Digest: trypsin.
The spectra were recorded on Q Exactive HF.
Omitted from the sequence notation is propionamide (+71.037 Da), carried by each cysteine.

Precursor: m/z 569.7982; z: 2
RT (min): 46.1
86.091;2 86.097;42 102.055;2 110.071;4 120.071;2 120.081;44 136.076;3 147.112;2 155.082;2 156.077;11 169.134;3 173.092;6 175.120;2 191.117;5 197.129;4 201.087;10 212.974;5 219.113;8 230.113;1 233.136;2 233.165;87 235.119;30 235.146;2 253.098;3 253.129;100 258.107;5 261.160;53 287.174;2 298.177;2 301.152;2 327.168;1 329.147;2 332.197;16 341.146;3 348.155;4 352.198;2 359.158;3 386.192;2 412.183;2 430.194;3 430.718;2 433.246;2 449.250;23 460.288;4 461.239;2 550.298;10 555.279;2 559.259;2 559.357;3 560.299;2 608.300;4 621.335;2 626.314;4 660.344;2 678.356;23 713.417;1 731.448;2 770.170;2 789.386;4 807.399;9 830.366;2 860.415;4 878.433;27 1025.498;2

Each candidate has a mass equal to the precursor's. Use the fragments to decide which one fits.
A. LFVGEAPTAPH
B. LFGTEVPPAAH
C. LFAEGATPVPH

Choice C, LFAEGATPVPH.

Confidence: 99%
Assignments: 86.097 immonium L/I, 102.055 immonium E, 110.071 immonium H, 120.081 immonium F, 155.082 int AT-H2O, 156.077 y1, 169.134 int PV-CO, 173.092 int AT, 191.117 int FA-CO, 197.129 int PV, 201.087 int AE, 219.113 int FA, 230.113 int GAT, 233.165 a2, 235.119 y2-H2O, 253.129 y2, 258.107 int AEG, 261.160 b2, 298.177 int TPV, 327.168 int GATP, 329.147 int AEGA, 332.197 b3, 348.155 int FAE, 352.198 y3, 359.158 int EGAT, 430.718 y9-H2O++, 433.246 a4, 449.250 y4, 461.239 b4, 550.298 y5, 621.335 y6, 660.344 y7-H2O, 678.356 y7, 789.386 y8-H2O, 807.399 y8, 878.433 y9, 1025.498 y10